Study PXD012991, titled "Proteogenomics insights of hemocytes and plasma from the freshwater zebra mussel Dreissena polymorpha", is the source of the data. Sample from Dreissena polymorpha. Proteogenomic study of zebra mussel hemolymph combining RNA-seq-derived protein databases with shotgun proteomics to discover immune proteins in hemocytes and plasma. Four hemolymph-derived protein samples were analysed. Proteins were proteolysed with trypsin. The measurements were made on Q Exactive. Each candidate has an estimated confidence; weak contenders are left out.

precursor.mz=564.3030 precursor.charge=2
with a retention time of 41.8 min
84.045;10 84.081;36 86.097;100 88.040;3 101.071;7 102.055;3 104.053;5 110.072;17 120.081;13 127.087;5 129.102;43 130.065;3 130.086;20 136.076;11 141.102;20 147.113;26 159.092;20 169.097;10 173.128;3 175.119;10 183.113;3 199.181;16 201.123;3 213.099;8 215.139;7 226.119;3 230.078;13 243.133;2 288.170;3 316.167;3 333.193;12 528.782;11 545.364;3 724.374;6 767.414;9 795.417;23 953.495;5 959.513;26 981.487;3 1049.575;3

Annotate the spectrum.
{"E-H2O immonium": 84.05, "K-NH3 immonium": 84.08, "E immonium": 102.06, "F immonium": 120.08, "y1-H2O": 129.10, "y1-NH3": 130.09, "a2": 141.10, "y1": 147.11, "W immonium": 159.09, "b2": 169.10, "y2-NH3": 316.17, "y2": 333.19, "y8++": 528.78, "internal-PPRPFE": 724.37, "b7": 795.42, "a8": 953.50, "y7": 959.51, "b8": 981.49}

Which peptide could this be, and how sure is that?
APPRPFEWK
Assignment confidence: high

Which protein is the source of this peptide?
Calpain catalytic domain-containing protein (DPMN_099114, A0A9D4LEW5), residues 135 to 143.

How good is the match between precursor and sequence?
Error -0.8 ppm vs. calculated m/z 564.3035.